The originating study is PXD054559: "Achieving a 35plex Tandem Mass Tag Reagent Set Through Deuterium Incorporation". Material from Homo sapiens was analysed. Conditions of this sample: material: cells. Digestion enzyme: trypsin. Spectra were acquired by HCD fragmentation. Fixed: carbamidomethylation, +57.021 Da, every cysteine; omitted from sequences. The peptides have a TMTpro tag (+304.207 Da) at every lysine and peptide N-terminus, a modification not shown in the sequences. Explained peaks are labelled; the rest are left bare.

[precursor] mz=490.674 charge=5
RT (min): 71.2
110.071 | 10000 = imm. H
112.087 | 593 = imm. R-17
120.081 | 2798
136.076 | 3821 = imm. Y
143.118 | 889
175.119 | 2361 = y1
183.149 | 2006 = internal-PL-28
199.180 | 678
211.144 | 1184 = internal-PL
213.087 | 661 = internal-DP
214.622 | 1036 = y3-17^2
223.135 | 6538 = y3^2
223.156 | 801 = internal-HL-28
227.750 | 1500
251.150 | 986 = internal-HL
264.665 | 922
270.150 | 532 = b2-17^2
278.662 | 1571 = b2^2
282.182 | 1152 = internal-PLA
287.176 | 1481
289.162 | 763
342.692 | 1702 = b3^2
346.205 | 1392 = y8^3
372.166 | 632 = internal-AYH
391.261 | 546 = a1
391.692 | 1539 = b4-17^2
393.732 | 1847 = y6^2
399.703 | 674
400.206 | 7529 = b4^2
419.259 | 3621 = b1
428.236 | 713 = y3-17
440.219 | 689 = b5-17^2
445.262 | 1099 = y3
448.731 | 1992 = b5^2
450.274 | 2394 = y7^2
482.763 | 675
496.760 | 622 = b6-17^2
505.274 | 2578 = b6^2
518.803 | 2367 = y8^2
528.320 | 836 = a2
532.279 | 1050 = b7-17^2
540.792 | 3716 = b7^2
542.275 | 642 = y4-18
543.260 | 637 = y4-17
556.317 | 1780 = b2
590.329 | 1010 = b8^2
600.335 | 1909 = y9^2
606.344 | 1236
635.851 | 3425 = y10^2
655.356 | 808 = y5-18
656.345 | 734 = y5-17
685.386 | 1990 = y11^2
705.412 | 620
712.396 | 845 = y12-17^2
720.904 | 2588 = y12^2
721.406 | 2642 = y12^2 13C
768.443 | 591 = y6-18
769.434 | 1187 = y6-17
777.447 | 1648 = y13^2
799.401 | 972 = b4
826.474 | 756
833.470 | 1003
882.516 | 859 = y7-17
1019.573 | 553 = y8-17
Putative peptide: NHQDPLAVAYHLIIDNRR (0.99)
Elemental formula: C102[13C]7H174N32[15N]2O30; Explained intensity: 87%; Bond coverage: 14 of 17; Protein's organism: Homo sapiens; Measured neutral mass: 2448.334 Da; Stretches of unproven order: I13-D15, N16-R17